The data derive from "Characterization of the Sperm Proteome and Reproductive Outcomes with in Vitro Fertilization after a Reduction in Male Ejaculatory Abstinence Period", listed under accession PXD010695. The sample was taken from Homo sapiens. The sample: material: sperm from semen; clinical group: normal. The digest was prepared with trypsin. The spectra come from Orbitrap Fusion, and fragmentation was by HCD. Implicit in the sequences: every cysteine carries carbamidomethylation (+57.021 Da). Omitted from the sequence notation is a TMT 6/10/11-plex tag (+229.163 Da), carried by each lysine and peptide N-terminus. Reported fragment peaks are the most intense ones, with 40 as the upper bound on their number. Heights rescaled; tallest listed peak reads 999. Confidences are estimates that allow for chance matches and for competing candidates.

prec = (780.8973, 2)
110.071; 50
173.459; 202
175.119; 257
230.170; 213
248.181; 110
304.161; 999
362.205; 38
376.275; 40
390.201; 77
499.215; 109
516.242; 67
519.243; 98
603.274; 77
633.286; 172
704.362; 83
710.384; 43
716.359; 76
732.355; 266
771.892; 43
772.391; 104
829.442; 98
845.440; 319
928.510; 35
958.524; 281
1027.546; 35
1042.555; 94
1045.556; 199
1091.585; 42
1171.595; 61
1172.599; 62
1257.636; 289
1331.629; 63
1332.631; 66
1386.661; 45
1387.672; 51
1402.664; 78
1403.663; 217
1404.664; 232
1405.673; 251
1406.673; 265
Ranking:
1) CENVLLSPDER 0.99
Share of listed intensity explained: 70%; Bond coverage: 9 of 10; Source protein: Testis-specific serine/threonine-protein kinase 6 (TSSK6, Q9BXA6); Species: Homo sapiens; Measured neutral mass: 1559.780 Da; Residues whose order the peaks leave open: P8-D9
Interpreted peaks: 175.119 is y(1), 230.170 is cleaved tag, 304.161 is y(2), 362.205 is a(1), 390.201 is b(1), 499.215 is y(4)-NH3, 516.242 is y(4), 519.243 is b(2), 603.274 is y(5), 633.286 is b(3), 704.362 is a(4), 716.359 is y(6), 732.355 is b(4), 771.892 is prec-H2O^2, 772.391 is prec-NH3^2, 829.442 is y(7), 845.440 is b(5), 928.510 is y(8), 958.524 is b(6), 1027.546 is b(7)-H2O, 1042.555 is y(9), 1045.556 is b(7), 1171.595 is y(10), 1172.599 is y(10) isotope, 1257.636 is b(9)